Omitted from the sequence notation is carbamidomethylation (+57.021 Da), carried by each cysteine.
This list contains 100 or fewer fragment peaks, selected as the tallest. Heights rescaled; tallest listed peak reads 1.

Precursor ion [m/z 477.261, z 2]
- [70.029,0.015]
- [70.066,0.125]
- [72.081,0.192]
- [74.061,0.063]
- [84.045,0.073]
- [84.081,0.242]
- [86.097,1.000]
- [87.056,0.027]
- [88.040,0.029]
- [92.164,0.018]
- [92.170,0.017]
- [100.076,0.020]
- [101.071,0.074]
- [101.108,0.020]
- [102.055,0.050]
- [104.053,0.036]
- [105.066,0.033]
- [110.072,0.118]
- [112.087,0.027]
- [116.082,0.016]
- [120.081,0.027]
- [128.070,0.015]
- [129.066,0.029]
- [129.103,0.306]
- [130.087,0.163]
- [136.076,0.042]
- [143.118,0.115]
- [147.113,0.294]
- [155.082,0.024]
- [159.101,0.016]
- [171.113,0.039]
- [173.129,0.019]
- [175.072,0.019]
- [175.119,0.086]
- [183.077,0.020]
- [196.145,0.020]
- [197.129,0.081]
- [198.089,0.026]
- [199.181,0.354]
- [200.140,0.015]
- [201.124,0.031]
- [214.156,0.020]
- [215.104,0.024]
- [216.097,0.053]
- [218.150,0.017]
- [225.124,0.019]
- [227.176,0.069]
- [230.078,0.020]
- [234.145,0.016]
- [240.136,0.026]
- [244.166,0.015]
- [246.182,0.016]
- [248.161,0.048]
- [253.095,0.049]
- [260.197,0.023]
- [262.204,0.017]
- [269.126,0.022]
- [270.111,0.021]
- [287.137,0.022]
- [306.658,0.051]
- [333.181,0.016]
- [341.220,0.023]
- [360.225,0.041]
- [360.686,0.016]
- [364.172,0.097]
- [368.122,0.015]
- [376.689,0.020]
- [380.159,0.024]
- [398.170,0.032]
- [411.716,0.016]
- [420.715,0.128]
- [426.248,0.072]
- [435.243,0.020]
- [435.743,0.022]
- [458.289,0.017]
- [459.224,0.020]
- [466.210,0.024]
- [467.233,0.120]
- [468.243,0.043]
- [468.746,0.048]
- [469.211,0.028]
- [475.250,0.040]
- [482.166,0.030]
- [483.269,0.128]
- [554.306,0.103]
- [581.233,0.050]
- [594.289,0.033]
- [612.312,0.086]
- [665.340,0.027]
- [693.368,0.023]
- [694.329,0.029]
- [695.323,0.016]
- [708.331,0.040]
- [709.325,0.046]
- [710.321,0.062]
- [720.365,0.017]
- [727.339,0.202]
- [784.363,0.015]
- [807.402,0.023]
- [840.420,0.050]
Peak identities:
immonium V	72.081
immonium K-NH3	84.081
immonium L/I	86.097
immonium N	87.056
immonium D	88.040
immonium K	101.108
immonium H	110.072
y1-H2O	129.103
y1-NH3	130.087
y1	147.113
a2	199.181
b2	227.176
int(DN)	230.078
b4++	240.136
y2	246.182
int(DH)	253.095
y5++	306.658
y3	360.225
y6++	364.172
int(DHD)	368.122
y7++	420.715
prec-NH3++	468.746
y4	475.250
int(DHDN)	482.166
b5	594.289
y5	612.312
b6	708.331
y6-H2O	709.325
y6	727.339
b7	807.402
y7	840.420
Top candidate: LLDHDNVK (confident)
Mods: none; Matched intensity: 61%; Bond coverage: 7 of 7; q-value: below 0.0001; From protein: Ganglioside-induced differentiation-associated protein 1 (Gdap1, O88741); Position in protein: 196-203; Organism: Mus musculus; Precursor neutral mass: 952.507 Da

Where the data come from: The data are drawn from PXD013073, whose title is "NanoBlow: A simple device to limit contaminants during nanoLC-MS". Taxonomy: Mus musculus. Recorded for this sample: material: brain tryptic digest; dose: 100 ng peptide injected. Proteolysis: trypsin. Acquired on Q Exactive with HCD.